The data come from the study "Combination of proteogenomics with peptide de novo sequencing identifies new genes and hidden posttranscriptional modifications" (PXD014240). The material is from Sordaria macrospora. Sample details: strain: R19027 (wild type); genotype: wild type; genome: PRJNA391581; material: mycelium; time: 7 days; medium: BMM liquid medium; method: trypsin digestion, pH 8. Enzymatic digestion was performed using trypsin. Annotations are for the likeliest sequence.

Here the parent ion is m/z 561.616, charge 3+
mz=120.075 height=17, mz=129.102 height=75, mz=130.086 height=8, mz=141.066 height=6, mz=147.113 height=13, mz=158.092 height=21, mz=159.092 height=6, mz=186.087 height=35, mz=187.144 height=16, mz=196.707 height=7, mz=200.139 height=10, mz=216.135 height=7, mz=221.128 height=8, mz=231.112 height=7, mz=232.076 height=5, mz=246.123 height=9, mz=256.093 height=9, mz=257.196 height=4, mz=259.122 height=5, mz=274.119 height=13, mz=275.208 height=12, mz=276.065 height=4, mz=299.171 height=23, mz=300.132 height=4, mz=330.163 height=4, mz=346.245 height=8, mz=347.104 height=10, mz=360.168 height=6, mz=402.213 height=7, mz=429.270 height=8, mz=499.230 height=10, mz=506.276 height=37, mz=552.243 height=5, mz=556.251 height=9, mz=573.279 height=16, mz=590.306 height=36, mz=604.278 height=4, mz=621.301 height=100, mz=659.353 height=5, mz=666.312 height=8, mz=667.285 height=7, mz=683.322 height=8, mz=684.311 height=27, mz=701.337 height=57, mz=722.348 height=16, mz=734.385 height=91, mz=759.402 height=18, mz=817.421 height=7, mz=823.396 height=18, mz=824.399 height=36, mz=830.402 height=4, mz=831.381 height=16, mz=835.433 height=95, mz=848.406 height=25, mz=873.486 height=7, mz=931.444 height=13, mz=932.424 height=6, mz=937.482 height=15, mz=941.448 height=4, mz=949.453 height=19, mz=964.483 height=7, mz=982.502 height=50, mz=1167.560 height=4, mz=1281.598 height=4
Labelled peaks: 147.113: y1 +K; 275.208: y2 +K; 346.245: y3 +A; 506.276: y4 +C[Carbamidomethyl]; 621.301: y5 +D; 734.385: y6 +I; 835.433: y7 +T; 982.502: y8 +F; 216.135: b2 +KS; 402.213: b3 +W; 573.279: b5 +NG; 701.337: b6 +Q; 848.406: b7 +F; 949.453: b8 +T; 129.102: y1-H2O; 130.086: y1-NH3; 257.196: y2-H2O; 604.278: y5-NH3; 817.421: y7-H2O; 964.483: y8-H2O; 499.230: b4-NH3; 556.251: b5-NH3; 683.322: b6-H2O; 684.311: b6-NH3; 830.402: b7-H2O; 831.381: b7-NH3; 931.444: b8-H2O; 932.424: b8-NH3; 200.139: internal AK; 232.076: internal C[Carbamidomethyl]A; 246.123: internal SW-CO; 274.119: internal SW; 276.065: internal DC[Carbamidomethyl]; 300.132: internal NGQ; 330.163: internal TID; 347.104: internal DC[Carbamidomethyl]A; 360.168: internal C[Carbamidomethyl]AK; 159.092: imm(W)
Call: KSWNGQFTIDC[Carbamidomethyl]AKK
Conf.: high, 99%
Modifications: carbamidomethylation on C11; Elemental formula: C74H115N21O22S; Monoisotopic mass: 1681.8246 Da; Bond coverage: 11 of 13; Source protein: Peptidase A1 domain-containing protein (SMACR_03712, A0A8S8ZYK3); Residues: 308-321; Residues the ladder does not order: K1-S2, N4-G5
Another precursor seems to contribute: NALTGLSM[Oxidation]GGGK (2+, m/z 561.28): 186.087: b2; 299.171: b3; 552.243: y6; 722.348: y8; 823.396: y9